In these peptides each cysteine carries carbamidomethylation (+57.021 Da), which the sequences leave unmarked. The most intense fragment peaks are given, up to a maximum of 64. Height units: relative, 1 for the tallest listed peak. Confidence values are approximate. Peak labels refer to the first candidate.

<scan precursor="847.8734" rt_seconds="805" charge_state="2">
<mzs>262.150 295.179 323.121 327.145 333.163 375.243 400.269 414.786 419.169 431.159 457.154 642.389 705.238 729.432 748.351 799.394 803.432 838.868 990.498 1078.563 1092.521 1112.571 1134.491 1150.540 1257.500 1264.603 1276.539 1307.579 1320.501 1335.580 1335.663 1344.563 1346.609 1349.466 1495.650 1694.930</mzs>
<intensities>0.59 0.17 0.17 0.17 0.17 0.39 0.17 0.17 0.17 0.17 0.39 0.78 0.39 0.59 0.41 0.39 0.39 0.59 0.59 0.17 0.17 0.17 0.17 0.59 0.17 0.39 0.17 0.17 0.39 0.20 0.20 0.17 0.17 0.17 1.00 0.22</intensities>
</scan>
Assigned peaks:
| m/z | ion |
|---|---|
| 1495.650 | y13 |
| 642.389 | y6 |
| 262.150 | y2 |
| 729.432 | y7 |
| 838.868 | precursor-H2O²⁺ |
| 990.498 | y9 |
| 1150.540 | y10 |
| 705.238 | b6 |
| 1320.501 | b12 |
Rank 1: AQCANCTCSPGLLSR
Certainty: 99%
Modifications: only the fixed ones
Elemental formula: C65H111N23O24S3
Calculated monoisotopic mass: 1693.7334 Da
Precursor error: -0.7 ppm
Backbone bonds with an ion: 7 of 14
Residues the ladder does not order: A1-Q2, C3-N5, T7-C8, P10-L12, S14-R15

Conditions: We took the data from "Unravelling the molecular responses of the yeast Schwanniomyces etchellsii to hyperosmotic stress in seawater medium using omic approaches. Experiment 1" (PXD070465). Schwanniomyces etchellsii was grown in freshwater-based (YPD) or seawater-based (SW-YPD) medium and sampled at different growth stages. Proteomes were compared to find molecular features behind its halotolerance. Conditions of this sample: organism: Schwanniomyces etchellsii; strain: CECT 11406; material: yeast cells. The digest was prepared with trypsin. Acquisition was done on TripleTOF 6600+.